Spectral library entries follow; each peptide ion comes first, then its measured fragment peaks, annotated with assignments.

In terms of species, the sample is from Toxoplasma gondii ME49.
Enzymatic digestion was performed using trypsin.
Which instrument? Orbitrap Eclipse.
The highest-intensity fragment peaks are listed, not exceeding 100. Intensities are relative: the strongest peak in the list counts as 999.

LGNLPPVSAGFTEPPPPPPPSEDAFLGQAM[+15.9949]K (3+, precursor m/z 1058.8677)
```
{110.0712, 65}
{115.0860, 66}
{120.0807, 169} = immonium F
{126.0545, 258}
{129.1020, 191} = y_1-H2O+
{130.0455, 65}
{130.0862, 102} = y_1-NH3+
{136.0755, 126}
{142.8649, 63}
{147.1129, 76} = y_1+
{159.0917, 88}
{167.1191, 151}
{171.1126, 97} = b_2+
{175.1193, 163}
{181.5202, 277}
{183.1502, 77}
{195.1129, 419}
{201.1244, 94}
{211.1430, 73}
{274.1776, 81}
{285.1227, 103}
{285.1562, 726} = b_3+
{294.1477, 192} = y_2+
{294.1821, 366} = internal PPV
{299.1739, 99} = internal LGQ
{328.1537, 107} = internal TEP
{337.1942, 94}
{354.2158, 90}
{363.2013, 115}
{365.1866, 243} = y_3+
{370.2444, 294} = a_4+
{381.2149, 166} = b_4-NH3+
{382.2121, 108} = internal GNLP
{398.2401, 225} = b_4+
{471.1997, 87}
{486.2620, 113}
{550.2666, 136} = y_5+
{566.5592, 98}
{656.3468, 157}
{671.8415, 380} = y_13-CH4SO++
{691.4141, 391} = b_7+
{703.3365, 108}
{703.8375, 319} = y_13++
{704.3378, 699}
{720.3631, 360} = y_14-CH4SO++
{720.8669, 477} = y_14-CH4SO++ isotope
{739.3738, 160}
{750.4587, 100}
{752.3609, 527} = y_14++
{757.3874, 148}
{768.8906, 347} = y_15-CH4SO++
{778.4520, 120} = b_8+
{800.8885, 659} = y_15++
{801.3906, 999} = y_15++ isotope
{817.4183, 488} = y_16-CH4SO++
{841.3932, 143}
{849.4218, 465} = y_16++
{849.9187, 872} = y_16++ isotope
{858.4287, 241}
{868.4238, 308}
{881.4602, 154} = y_8+
{886.4331, 864}
{897.9414, 297} = y_17++
{898.4421, 379} = y_17++ isotope
{903.4365, 155}
{914.4459, 125}
{938.4310, 108}
{946.4684, 270} = y_18++
{946.9714, 346} = y_18++ isotope
{983.4847, 231}
{1080.5460, 169}
{1145.6202, 175}
{1146.6028, 142}
{1185.5702, 115}
{1245.6261, 165}
{1246.6377, 209}
{1247.6620, 140}
{1255.6559, 142}
{1265.6534, 120} = b_13-H2O+
{1266.6613, 206}
{1267.6184, 151}
{1283.6621, 453} = b_13+
{1309.6227, 256} = y_12+
{1318.6758, 163}
{1342.6642, 340} = y_13-CH4SO+
{1346.1871, 170}
{1406.6672, 383} = y_13+
{1407.6665, 417} = y_13+ isotope
{1408.6953, 164}
{1439.7241, 414} = y_14-CH4SO+
{1440.7205, 465} = y_14-CH4SO+ isotope
{1503.7227, 541} = y_14+
{1536.7617, 261}
{1537.7635, 352}
{1600.7632, 319} = y_15+
{1601.7764, 474} = y_15+ isotope
{1633.8405, 148}
{1634.8295, 185}
{1697.8409, 159} = y_16+
{1698.8173, 249}
```
Estimated probability: 99%

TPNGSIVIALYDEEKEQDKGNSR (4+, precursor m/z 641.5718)
```
{120.0803, 59}
{129.1016, 94}
{136.0750, 220} = immonium Y
{157.1326, 39} = internal IA-CO
{171.1126, 59} = a_2+
{175.1187, 54} = y_1+
{185.1282, 49} = internal IA
{185.1647, 57} = internal IV-CO
{199.1072, 52} = b_2+
{201.1228, 192} = internal SI
{212.1013, 35} = internal PN
{213.1590, 37} = internal IV
{229.1181, 99}
{240.1342, 37}
{249.1594, 62}
{279.0983, 41} = internal YD
{338.1457, 34}
{391.7244, 49}
{413.2409, 36}
{414.7455, 36}
{427.2405, 61}
{433.2149, 167} = y_4+
{434.2051, 39}
{451.2318, 37}
{457.2061, 46} = b_5+
{463.2715, 303}
{469.2389, 49} = internal PNGSI
{531.2717, 113} = y_9++
{533.2429, 174} = y_13+++
{542.2875, 48}
{552.2787, 152} = b_6-H2O+
{561.3105, 260} = y_5+
{568.3075, 85} = internal PNGSIV
{570.2893, 167} = b_6+
{570.9370, 41} = y_14+++
{571.2746, 83} = y_14+++ isotope
{574.3629, 50}
{575.3340, 35}
{594.6176, 65} = y_15+++
{595.7917, 127} = y_10++
{616.3083, 40} = y_22++++
{616.5657, 45}
{616.8031, 61}
{632.3142, 42} = y_16+++
{651.3345, 165}
{651.8041, 62} = y_11-NH3++
{652.3292, 77} = b_7-NH3+
{660.3120, 206} = y_11++
{664.3585, 34}
{669.3561, 409} = b_7+
{676.3381, 82} = y_6+
{681.3980, 62}
{692.3951, 52}
{708.8168, 42} = y_12-H2O++
{709.3224, 68} = y_12-H2O++ isotope
{717.8267, 594} = y_12++
{723.8602, 66}
{733.3545, 101}
{752.4321, 63}
{755.8639, 76}
{758.4814, 46}
{764.4188, 41}
{782.4401, 221} = b_8+
{789.8896, 46}
{790.3416, 58}
{790.8496, 113} = y_13-NH3++
{799.3577, 999} = y_13++
{803.4407, 105}
{804.3921, 145} = y_7+
{808.9142, 56}
{828.4860, 58}
{835.4719, 61} = b_9-H2O+
{836.4640, 39}
{840.9089, 61}
{846.9099, 41}
{847.3900, 56} = y_14-NH3++
{853.4778, 138} = b_9+
{855.3608, 37}
{855.8988, 387} = y_14++
{875.4315, 61}
{877.4397, 62}
{878.4584, 71}
{882.9138, 70} = y_15-NH3++
{883.4000, 52}
{891.4180, 484} = y_15++
{905.8821, 38}
{916.4210, 42}
{925.5326, 321}
{933.4395, 171} = y_8+
{947.9607, 131} = y_16++
{948.4667, 194} = y_16++ isotope
{958.5590, 62}
{966.5612, 42} = b_10+
{997.4850, 45}
{997.9943, 112}
{1037.3994, 49}
{1054.5680, 38}
{1056.5059, 45}
{1061.5334, 118} = y_9+
{1190.5898, 62}
```
Estimated probability: 95%

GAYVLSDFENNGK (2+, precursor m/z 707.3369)
```
{93.9140, 18}
{102.0545, 27} = immonium E
{104.7584, 22}
{110.0712, 38}
{120.0808, 68} = immonium F
{129.1020, 63} = y_1-H2O+
{136.0753, 999} = immonium Y
{147.1129, 39} = y_1+
{149.6664, 30}
{169.0973, 48}
{175.0715, 48}
{175.1186, 49}
{185.1648, 45}
{201.1237, 47} = internal LS
{204.1336, 42} = y_2+
{229.1544, 59}
{235.1440, 210} = internal YV-CO
{242.1501, 64}
{246.1828, 38}
{247.1084, 88}
{263.1392, 89} = internal YV
{292.1296, 827} = b_3+
{318.1783, 68} = y_3+
{345.1953, 40}
{363.2047, 188} = a_4+
{377.2166, 57}
{391.1985, 197} = b_4+
{405.2094, 68}
{415.1954, 92} = y_4-NH3+
{432.2210, 164} = y_4+
{476.2851, 82}
{478.2295, 41}
{504.2730, 44}
{520.2976, 189}
{561.2648, 88} = y_5+
{644.8283, 52}
{690.3240, 61} = y_6-H2O+
{691.3126, 63} = y_6-NH3+
{764.2902, 56}
{823.3624, 221} = y_7+
{831.3785, 64}
{893.3611, 81} = y_8-NH3+
{910.3928, 930} = y_8+
{972.4567, 104}
{1005.4643, 68} = y_9-H2O+
{1006.4552, 116} = y_9-NH3+
{1017.4523, 70}
{1023.4766, 991} = y_9+
{1038.5815, 76}
{1039.5828, 184}
{1122.5446, 248} = y_10+
{1132.4825, 75}
{1172.6188, 43}
```
Estimated probability: 99%

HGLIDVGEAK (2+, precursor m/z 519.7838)
```
{80.5690, 77}
{84.0441, 94} = immonium E-H2O
{84.0804, 411} = immonium K-NH3
{86.0960, 356} = immonium L/I
{99.3580, 87}
{102.0544, 130} = immonium E
{110.0707, 999} = immonium H
{120.0802, 153}
{129.1018, 456} = y_1-H2O+
{130.0858, 198} = y_1-NH3+
{136.0750, 212}
{147.1124, 364} = y_1+
{155.0821, 105}
{157.0963, 99} = internal VG
{159.0765, 88}
{175.1187, 247}
{195.0875, 386} = b_2+
{200.1385, 126} = y_2-H2O+
{201.1228, 116} = y_2-NH3+
{207.1125, 188}
{218.1503, 380} = y_2+
{233.1325, 177}
{308.1718, 174} = b_3+
{404.2153, 99} = y_4+
{503.2821, 317} = y_5+
{510.7826, 109} = precursor-H2O++
{512.2964, 87}
{536.2819, 281} = b_5+
{618.3161, 182} = y_6+
{635.3480, 137} = b_6+
{649.3087, 103}
{692.3696, 170} = b_7+
{731.3890, 181} = y_7+
{778.3593, 165}
{804.3903, 129}
{821.4210, 144} = b_8+
{844.4797, 172} = y_8+
{901.4944, 435} = y_9+
```
Estimated probability: 99%

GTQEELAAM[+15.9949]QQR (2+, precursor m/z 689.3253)
```
{101.0706, 150} = immonium Q
{102.0547, 19} = immonium E
{113.0704, 30}
{129.0656, 30}
{129.1020, 52}
{131.0809, 34} = a_2+
{141.0656, 189} = b_2-H2O+
{147.1132, 38}
{158.0922, 50} = y_1-NH3+
{159.0762, 59} = b_2+
{175.1187, 105} = y_1+
{181.5200, 57}
{184.1151, 19}
{201.1232, 27}
{212.1026, 43} = internal TQ-H2O
{230.1138, 69} = internal TQ
{240.0980, 50} = internal QE-H2O
{241.0814, 102} = internal EE-H2O
{241.1296, 34}
{246.1817, 58}
{258.1087, 146} = internal QE
{258.1382, 28}
{259.0932, 51} = internal EE
{269.1248, 215} = b_3-H2O+
{276.1527, 21}
{287.1353, 85} = b_3+
{303.1781, 98} = y_2+
{312.1566, 73}
{330.1671, 104}
{344.1836, 23}
{352.1189, 34}
{353.1460, 38}
{354.1711, 31}
{359.1548, 22} = internal TQE
{359.2686, 32}
{360.2696, 46}
{369.1406, 46} = internal QEE-H2O
{369.1900, 23}
{370.1258, 81}
{372.1809, 27}
{380.1573, 33}
{381.1414, 51}
{387.1519, 105} = internal QEE
{388.1832, 29} = a_4+
{398.1678, 96} = b_4-H2O+
{399.1535, 31} = b_4-NH3+
{415.2561, 32}
{416.1782, 127} = b_4+
{416.2563, 56}
{426.2409, 40}
{430.2402, 29}
{431.2372, 158} = y_3+
{437.2034, 31}
{443.2501, 104}
{444.2544, 226}
{454.2351, 25}
{483.2096, 61}
{488.3150, 23}
{489.3146, 43}
{510.1839, 56}
{514.2756, 102} = y_4-CH4SO+
{525.3129, 34}
{527.2115, 93} = b_5-H2O+
{543.3240, 88}
{545.2224, 91} = b_5+
{554.2486, 34}
{569.2900, 59}
{578.2731, 264} = y_4+
{583.2696, 29}
{585.3120, 356} = y_5-CH4SO+
{592.2791, 34}
{601.2876, 195} = y_10-H2O++
{622.2875, 28}
{632.2818, 40} = y_5-NH3+
{640.2939, 87} = b_6-H2O+
{649.1847, 32}
{649.3110, 632} = y_5+
{656.3495, 475} = y_6-CH4SO+
{658.3064, 59} = b_6+
{662.7994, 24}
{671.4147, 54}
{671.8110, 24}
{680.3325, 34}
{680.8608, 37}
{693.3255, 35}
{703.3221, 33} = y_6-NH3+
{711.3267, 57} = b_7-H2O+
{720.3479, 999} = y_6+
{769.4337, 368} = y_7-CH4SO+
{833.4325, 645} = y_7+
{898.4767, 336} = y_8-CH4SO+
{944.4628, 59} = y_8-H2O+
{962.4737, 558} = y_8+
{1009.5173, 29}
{1027.5188, 325} = y_9-CH4SO+
{1073.5004, 66} = y_9-H2O+
{1091.5172, 458} = y_9+
{1121.5428, 61}
{1202.5474, 42} = y_10-NH3+
{1219.5645, 43}
```
Estimated probability: 99%